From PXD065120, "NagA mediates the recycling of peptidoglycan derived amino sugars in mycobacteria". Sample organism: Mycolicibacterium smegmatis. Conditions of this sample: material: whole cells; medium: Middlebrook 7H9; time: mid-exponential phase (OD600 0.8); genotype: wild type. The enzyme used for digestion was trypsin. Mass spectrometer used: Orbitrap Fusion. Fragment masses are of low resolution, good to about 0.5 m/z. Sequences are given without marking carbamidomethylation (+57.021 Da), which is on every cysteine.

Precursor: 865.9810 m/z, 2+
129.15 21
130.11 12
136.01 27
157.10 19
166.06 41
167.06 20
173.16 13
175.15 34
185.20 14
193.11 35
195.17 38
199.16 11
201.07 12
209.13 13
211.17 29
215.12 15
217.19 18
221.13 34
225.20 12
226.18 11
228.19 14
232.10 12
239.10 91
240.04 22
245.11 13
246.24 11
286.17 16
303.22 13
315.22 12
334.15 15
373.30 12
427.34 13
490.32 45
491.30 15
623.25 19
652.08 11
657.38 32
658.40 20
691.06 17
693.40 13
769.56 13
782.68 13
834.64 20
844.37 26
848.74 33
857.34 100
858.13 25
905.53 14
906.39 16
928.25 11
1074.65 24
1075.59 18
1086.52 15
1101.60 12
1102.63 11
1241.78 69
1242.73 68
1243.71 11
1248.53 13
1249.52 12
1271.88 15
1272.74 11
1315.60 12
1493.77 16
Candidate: GYLRPSTVAELGALAGR
Chance of being right: 99%
Formula: C76H127N23O23; Share of listed intensity explained: 35%; Cleavages seen: 8 of 16; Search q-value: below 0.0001
Labelled peaks:
- y13, 1241.78
- y13 isotope, 1242.73
- b4, 490.32
- a2, 193.11
- y1, 175.15
- b2, 221.13
- y7, 657.38
- Imm-Y, 136.01
- b10, 1074.65
- y1-H2O, 157.10
- b10 isotope, 1075.59
- y3-NH3, 286.17
- b3, 334.15
- b4 isotope, 491.30
- y2-NH3, 215.12
- y3, 303.22
- y2, 232.10
- b13, 1315.60